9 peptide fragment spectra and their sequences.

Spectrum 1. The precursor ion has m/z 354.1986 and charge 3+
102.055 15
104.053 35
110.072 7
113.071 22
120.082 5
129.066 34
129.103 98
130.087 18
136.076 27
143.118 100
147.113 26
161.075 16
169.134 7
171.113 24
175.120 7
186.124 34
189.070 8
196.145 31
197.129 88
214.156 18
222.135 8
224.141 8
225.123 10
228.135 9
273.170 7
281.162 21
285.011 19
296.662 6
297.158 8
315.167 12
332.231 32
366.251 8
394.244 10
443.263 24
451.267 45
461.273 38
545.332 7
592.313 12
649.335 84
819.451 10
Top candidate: QIGLGMEGKK (confidence 99%)
Precursor mass error: -0.7 ppm | Matched intensity: 72% | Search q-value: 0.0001 | From protein: Transcription-repair-coupling factor (mfd, P37474)
Matched peaks:
* 102.055 = imm. E
* 104.053 = imm. M
* 129.103 = y1-H2O
* 130.087 = y1-NH3
* 143.118 = int IG-CO
* 147.113 = y1
* 161.075 = int GM-CO
* 171.113 = int IG
* 186.124 = int GK
* 189.070 = int GM
* 214.156 = a2
* 222.135 = y4-H2O^2+
* 224.141 = b2-H2O
* 225.123 = b2-NH3
* 228.135 = int GLG
* 281.162 = b3-H2O
* 296.662 = y5^2+
* 297.158 = int EGK-H2O
* 315.167 = int EGK
* 332.231 = y3
* 394.244 = b4-H2O
* 443.263 = y4-H2O
* 451.267 = b5-H2O
* 461.273 = y4
* 592.313 = y5
* 649.335 = y6

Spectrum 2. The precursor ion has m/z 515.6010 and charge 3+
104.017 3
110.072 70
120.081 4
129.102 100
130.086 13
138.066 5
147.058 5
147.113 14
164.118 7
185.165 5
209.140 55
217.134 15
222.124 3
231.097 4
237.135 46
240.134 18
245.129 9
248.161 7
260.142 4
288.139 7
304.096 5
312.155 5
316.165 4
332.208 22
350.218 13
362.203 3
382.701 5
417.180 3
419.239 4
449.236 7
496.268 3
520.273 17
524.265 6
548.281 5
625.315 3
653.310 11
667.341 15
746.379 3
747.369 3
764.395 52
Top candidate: HVLC[+71.0371]EKPFASNTK (confidence 90%)
From protein: scyllo-inositol 2-dehydrogenase (NADP(+)) IolU (iolU, O05265)
Matched peaks:
* 110.072 = imm. H
* 120.081 = imm. F
* 129.102 = y1-H2O
* 130.086 = y1-NH3
* 147.113 = y1
* 209.140 = a2
* 217.134 = int PF-CO
* 237.135 = b2
* 245.129 = int PF
* 248.161 = y2
* 260.142 = int LC[+71.0371]-CO
* 288.139 = int LC[+71.0371]
* 304.096 = int C[+71.0371]E
* 316.165 = int PFA
* 332.208 = b3-H2O
* 350.218 = b3
* 362.203 = y3
* 382.701 = y7^2+
* 417.180 = int LC[+71.0371]E
* 449.236 = y4
* 496.268 = a4
* 520.273 = y5
* 524.265 = b4
* 625.315 = a5
* 653.310 = b5
* 667.341 = y6
* 746.379 = y7-H2O
* 747.369 = y7-NH3
* 764.395 = y7

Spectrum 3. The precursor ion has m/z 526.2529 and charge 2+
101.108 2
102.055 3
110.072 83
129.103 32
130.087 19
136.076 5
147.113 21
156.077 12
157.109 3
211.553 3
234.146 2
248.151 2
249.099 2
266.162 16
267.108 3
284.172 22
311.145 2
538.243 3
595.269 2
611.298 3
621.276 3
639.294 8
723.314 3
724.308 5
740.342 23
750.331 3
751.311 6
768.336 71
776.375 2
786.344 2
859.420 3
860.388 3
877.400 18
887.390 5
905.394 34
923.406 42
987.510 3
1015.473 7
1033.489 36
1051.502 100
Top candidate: RYSMTEHK (confidence 99%)
Precursor mass error: -0.4 ppm | Matched intensity: 78% | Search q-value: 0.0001 | From protein: NH(3)-dependent NAD(+) synthetase (nadE, P08164)
Matched peaks:
* 101.108 = imm. K
* 102.055 = imm. E
* 110.072 = imm. H
* 129.103 = y1-H2O
* 130.087 = y1-NH3
* 136.076 = imm. Y
* 147.113 = y1
* 249.099 = int EH-H2O
* 266.162 = y2-H2O
* 267.108 = int EH
* 284.172 = y2
* 311.145 = b5-H2O^2+
* 538.243 = b4
* 611.298 = a5
* 639.294 = b5
* 740.342 = a6
* 750.331 = b6-H2O
* 751.311 = b6-NH3
* 768.336 = b6
* 877.400 = a7
* 887.390 = b7-H2O
* 905.394 = b7
* 1051.502 = parent

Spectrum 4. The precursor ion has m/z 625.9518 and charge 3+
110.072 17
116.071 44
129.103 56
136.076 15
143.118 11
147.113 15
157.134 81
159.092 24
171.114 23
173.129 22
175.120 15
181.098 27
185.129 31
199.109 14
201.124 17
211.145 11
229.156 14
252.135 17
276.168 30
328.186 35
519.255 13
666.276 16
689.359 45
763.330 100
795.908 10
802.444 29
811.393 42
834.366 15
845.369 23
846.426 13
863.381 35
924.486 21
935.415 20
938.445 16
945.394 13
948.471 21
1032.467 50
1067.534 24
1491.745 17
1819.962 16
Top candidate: WNEAETIPTAPSEC[+71.0371]EK (confidence 90%)
From protein: Protein phosphatase PrpC (prpC, O34779)
Matched peaks:
* 129.103 = y1-H2O
* 147.113 = y1
* 159.092 = imm. W
* 666.276 = y5
* 763.330 = y6
* 834.366 = y7
* 935.415 = y8
* 1032.467 = y9

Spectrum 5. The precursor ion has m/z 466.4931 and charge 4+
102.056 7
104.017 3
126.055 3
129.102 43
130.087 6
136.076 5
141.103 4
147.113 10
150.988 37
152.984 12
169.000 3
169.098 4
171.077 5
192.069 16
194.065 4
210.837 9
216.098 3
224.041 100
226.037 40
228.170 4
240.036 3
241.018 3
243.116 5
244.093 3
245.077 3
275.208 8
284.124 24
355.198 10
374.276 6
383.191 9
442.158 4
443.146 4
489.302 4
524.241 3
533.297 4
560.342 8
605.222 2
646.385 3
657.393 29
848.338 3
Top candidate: QSDEYKNEVLPADVKK (confidence 90%)
Precursor mass error: +0.6 ppm | Matched intensity: 38% | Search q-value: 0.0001 | From protein: Transketolase (tkt, P45694)
Matched peaks:
* 102.056 = imm. E
* 129.102 = y1-H2O
* 130.087 = y1-NH3
* 136.076 = imm. Y
* 147.113 = y1
* 216.098 = b2
* 275.208 = y2
* 284.124 = int PAD
* 374.276 = y3
* 383.191 = int PADV
* 442.158 = b4-H2O
* 443.146 = b4-NH3
* 489.302 = y4
* 560.342 = y5
* 605.222 = b5-H2O
* 657.393 = y6
* 848.338 = b7-NH3

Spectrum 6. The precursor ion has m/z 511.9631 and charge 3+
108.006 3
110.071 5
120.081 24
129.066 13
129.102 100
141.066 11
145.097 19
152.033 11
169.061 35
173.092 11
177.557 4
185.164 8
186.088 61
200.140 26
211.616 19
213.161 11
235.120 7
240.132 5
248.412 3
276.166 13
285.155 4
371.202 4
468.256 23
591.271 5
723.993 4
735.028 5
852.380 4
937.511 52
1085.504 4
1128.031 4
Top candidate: GQVLAKPGTITPHSK (confidence 90%)
Precursor mass error: -0.0 ppm | Matched intensity: 57% | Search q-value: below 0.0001 | From protein: Elongation factor Tu (tuf, P33166)
Matched peaks:
* 110.071 = imm. H
* 129.102 = y1-H2O
* 169.061 = b2-NH3
* 186.088 = b2
* 285.155 = b3
* 371.202 = y3
* 468.256 = y4
* 937.511 = y9

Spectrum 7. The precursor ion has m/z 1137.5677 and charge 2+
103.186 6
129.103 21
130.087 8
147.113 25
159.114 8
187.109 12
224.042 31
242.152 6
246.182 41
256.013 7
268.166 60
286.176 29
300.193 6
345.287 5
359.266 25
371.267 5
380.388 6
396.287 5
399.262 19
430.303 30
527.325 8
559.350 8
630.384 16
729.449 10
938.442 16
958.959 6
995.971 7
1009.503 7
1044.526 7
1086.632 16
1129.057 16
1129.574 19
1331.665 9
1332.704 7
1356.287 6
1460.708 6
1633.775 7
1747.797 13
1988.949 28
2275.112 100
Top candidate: VSVLQNC[+71.0371]EEDKNDVAEALVK (confidence 90%)
From protein: Probable RNA-binding protein YqeI (yqeI, P54454)
Matched peaks:
* 129.103 = y1-H2O
* 130.087 = y1-NH3
* 147.113 = y1
* 159.114 = a2
* 187.109 = b2
* 242.152 = int LQ
* 246.182 = y2
* 268.166 = b3-H2O
* 286.176 = b3
* 300.193 = int SVL
* 359.266 = y3
* 371.267 = a4
* 399.262 = b4
* 430.303 = y4
* 527.325 = b5
* 559.350 = y5
* 630.384 = y6
* 729.449 = y7
* 938.442 = y16^2+
* 1044.526 = y18^2+
* 1086.632 = y10
* 1129.057 = parent-NH3^2+
* 1633.775 = y14
* 1747.797 = y15
* 1988.949 = y17

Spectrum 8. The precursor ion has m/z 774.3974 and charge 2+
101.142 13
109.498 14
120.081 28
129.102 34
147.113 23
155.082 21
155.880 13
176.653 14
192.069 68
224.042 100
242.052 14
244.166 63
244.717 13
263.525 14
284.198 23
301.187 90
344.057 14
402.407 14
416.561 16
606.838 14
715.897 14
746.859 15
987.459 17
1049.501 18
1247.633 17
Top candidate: RC[+71.0371]EEEGIVFIGPK (confidence 90%)
From protein: Pyruvate carboxylase (pyc, Q9KWU4)
Matched peaks:
* 120.081 = imm. F
* 129.102 = y1-H2O
* 147.113 = y1
* 244.166 = y2
* 301.187 = y3
* 987.459 = b8

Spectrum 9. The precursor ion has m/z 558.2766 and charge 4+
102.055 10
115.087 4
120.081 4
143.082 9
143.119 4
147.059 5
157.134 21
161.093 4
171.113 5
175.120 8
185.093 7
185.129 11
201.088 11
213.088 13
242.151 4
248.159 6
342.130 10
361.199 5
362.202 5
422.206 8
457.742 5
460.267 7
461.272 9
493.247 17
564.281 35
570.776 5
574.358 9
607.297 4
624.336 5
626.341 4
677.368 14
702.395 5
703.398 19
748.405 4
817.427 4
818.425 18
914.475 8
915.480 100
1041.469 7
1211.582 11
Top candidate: STEINHDMLVAAAEAIAAC[+71.0371]TK (confidence 90%)
From protein: NAD-dependent malic enzyme 1 (mleA, P54572)
Matched peaks:
* 102.055 = imm. E
* 161.093 = a2
* 242.151 = int VAA
* 248.159 = y2
* 422.206 = y3
* 493.247 = y4
* 564.281 = y5
* 570.776 = b10^2+
* 677.368 = y6
* 748.405 = y7
* 1041.469 = b9
* 1211.582 = b11

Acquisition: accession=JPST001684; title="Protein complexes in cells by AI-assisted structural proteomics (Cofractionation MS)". Sample organism: Bacillus subtilis subsp. subtilis str. 168. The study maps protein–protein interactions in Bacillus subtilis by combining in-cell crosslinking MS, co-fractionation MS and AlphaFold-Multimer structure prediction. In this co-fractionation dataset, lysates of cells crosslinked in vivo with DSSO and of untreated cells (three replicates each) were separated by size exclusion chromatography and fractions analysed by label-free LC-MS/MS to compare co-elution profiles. Proteins were cut into peptides with trypsin. MS used: Q Exactive.